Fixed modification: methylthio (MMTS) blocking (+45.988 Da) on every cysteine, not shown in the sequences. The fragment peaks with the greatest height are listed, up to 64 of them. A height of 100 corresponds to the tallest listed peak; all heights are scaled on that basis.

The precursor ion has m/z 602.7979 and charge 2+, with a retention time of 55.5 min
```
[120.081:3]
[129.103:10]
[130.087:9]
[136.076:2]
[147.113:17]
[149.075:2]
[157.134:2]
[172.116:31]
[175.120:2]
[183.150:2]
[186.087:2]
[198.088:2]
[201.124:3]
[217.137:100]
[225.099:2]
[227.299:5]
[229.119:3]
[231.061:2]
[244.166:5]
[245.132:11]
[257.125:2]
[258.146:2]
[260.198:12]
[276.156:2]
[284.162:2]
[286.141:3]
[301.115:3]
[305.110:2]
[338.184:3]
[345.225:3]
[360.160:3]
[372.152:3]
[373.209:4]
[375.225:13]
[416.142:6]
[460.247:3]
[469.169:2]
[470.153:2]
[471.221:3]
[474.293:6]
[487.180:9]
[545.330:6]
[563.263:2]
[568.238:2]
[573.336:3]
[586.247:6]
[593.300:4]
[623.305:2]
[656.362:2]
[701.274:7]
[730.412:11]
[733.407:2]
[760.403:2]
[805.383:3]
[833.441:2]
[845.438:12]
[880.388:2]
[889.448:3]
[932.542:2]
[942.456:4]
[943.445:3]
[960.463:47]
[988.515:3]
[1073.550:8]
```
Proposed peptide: MIDDGQAVDIK
Probability: 99%
PTMs: none
Elemental formula: C50H85N13O19S
Calculated mass: 1203.5805 Da
Precursor error: +0.6 ppm
Bonds covered: 9 of 10
Measured neutral mass: 1203.581 Da
Peak assignments:
```
[120.081:3] ?
[129.103:10] y1-H2O
[130.087:9] y1-NH3
[136.076:2] ?
[147.113:17] y1
[149.075:2] ?
[157.134:2] ?
[172.116:31] ?
[175.120:2] ?
[183.150:2] ?
[186.087:2] internal GQ
[198.088:2] ?
[201.124:3] internal ID-CO
[217.137:100] a2
[225.099:2] ?
[227.299:5] ?
[229.119:3] internal ID
[231.061:2] internal DD
[244.166:5] ?
[245.132:11] b2
[257.125:2] internal GQA
[258.146:2] ?
[260.198:12] y2
[276.156:2] ?
[284.162:2] ?
[286.141:3] internal AVD
[301.115:3] internal DGQ
[305.110:2] ?
[338.184:3] ?
[345.225:3] ?
[360.160:3] b3
[372.152:3] internal DGQA
[373.209:4] ?
[375.225:13] y3
[416.142:6] internal DDGQ
[460.247:3] ?
[469.169:2] ?
[470.153:2] ?
[471.221:3] ?
[474.293:6] y4
[487.180:9] ?
[545.330:6] y5
[563.263:2] ?
[568.238:2] ?
[573.336:3] ?
[586.247:6] ?
[593.300:4] ?
[623.305:2] ?
[656.362:2] y6-NH3
[701.274:7] ?
[730.412:11] y7
[733.407:2] ?
[760.403:2] ?
[805.383:3] ?
[833.441:2] ?
[845.438:12] y8
[880.388:2] ?
[889.448:3] ?
[932.542:2] ?
[942.456:4] y9-H2O
[943.445:3] y9-NH3
[960.463:47] y9
[988.515:3] ?
[1073.550:8] y10
```

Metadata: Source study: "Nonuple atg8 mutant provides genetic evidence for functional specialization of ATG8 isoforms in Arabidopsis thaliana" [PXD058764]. Derived from Arabidopsis thaliana. Conditions of this sample: strain: Col-0; material: seedlings, 7-day-old; extract: streptavidin pull-down of biotinylated proteins, on-bead trypsin digest. Digested with trypsin. Instrument: Orbitrap Exploris 480; fragmentation: HCD.